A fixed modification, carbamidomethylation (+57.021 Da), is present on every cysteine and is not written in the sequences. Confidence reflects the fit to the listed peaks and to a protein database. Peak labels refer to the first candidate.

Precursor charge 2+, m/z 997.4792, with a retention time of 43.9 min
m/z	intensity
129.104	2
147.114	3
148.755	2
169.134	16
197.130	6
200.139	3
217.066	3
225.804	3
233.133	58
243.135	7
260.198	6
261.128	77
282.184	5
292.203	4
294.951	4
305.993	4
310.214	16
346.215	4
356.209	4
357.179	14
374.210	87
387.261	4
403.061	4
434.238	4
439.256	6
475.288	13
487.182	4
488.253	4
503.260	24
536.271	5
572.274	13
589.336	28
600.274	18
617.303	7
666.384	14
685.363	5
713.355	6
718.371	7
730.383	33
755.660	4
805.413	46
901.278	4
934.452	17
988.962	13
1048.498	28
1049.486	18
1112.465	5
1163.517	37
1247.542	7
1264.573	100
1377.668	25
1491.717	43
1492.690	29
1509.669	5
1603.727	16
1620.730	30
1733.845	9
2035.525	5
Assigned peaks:
y11: 1264.573
b3: 374.210
b2: 261.128
a2: 233.133
y7: 805.413
y13: 1491.717
y10: 1163.517
b6: 730.383
b14: 1620.730
y9: 1048.498
y5: 589.336
y12: 1377.668
b4: 503.260
b5-NH3: 600.274
y8: 934.452
b3-CH4SO: 310.214
y14-NH3: 1603.727
internal LEN: 357.179
b6-CH4SO: 666.384
y4: 475.288
parent-NH3^2+: 988.962
y15: 1733.845
b5: 617.303
y11-NH3: 1247.542
y6: 718.371
internal LE: 243.135
b4-CH4SO: 439.256
y2: 260.198
b6-NH3: 713.355
b2-CH4SO: 197.130
b3-H2O: 356.209
a3: 346.215
y1: 147.114
y1-H2O: 129.104
Putative peptide: M(ox)LLENLTDNESENTNLK (very high)
Modifications: oxidation on M1 | Molecular formula: C81H136N22O34S | Intensity explained: 84% | Precursor neutral mass: 1992.944 Da

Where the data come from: Sample source (organism): Homo sapiens. MS2 fragmentation method: HCD.